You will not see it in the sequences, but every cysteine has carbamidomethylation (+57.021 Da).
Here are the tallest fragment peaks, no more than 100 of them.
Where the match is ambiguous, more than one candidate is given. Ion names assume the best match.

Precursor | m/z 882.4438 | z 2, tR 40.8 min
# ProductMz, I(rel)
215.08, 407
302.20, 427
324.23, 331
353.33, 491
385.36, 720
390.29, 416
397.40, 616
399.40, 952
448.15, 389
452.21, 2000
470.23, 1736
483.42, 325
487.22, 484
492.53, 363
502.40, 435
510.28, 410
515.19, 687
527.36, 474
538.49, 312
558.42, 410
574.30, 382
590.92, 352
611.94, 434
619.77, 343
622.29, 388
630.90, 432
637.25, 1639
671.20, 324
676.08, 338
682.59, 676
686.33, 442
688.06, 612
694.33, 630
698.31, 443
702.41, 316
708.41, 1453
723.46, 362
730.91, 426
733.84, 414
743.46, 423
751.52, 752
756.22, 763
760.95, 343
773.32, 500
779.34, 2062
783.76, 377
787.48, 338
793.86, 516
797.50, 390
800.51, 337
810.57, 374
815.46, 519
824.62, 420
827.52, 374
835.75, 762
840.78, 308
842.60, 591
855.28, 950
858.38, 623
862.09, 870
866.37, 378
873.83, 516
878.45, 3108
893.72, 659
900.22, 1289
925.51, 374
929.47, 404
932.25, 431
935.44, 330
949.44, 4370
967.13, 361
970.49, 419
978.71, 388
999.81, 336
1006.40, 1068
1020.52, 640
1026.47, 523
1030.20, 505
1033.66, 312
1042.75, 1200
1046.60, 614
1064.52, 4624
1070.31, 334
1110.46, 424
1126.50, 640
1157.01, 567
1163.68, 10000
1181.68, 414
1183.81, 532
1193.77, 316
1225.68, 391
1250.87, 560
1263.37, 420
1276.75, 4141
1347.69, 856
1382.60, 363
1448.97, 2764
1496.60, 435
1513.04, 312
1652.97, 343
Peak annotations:
637.25	y5
708.41	y6 +A
779.34	y7 +A
878.45	y8 +V
949.44	y9 +A
1064.52	y10 +D
1163.68	y11 +V
1276.75	y12 +I
1347.69	y13 +A
1448.97	y14 +T
815.46	b8
1046.60	y10-H2O
399.40	b4-H2O
470.23	b5-H2O
797.50	b8-H2O
Rank 1: ESVTAIVDAVAAGEFER [0.99]
Mods: none | Matched intensity: 48% | Bond coverage: 10 of 16 | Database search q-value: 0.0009 | Measured neutral mass: 1762.873 Da | Stretches of unproven order: E1-V3, G13-R17

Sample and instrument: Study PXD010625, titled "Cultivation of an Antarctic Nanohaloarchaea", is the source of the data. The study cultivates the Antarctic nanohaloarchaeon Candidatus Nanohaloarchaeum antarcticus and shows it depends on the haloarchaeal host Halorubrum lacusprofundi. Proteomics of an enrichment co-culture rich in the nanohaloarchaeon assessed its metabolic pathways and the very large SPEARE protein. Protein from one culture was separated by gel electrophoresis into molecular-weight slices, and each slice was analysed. Experimental condition: run type: fraction series; organism: Candidatus Nanohaloarchaeum antarcticus with Halorubrum lacusprofundi (enrichment co-culture); material: cells (whole cell protein extract); extract: SDS-PAGE gel slice, in-gel trypsin digest; fraction: gel slice below 52 kDa. Proteins were cut into peptides with trypsin. Measurements were performed with Orbitrap Fusion Lumos as the instrument. Fragment tolerance: 0.5 m/z.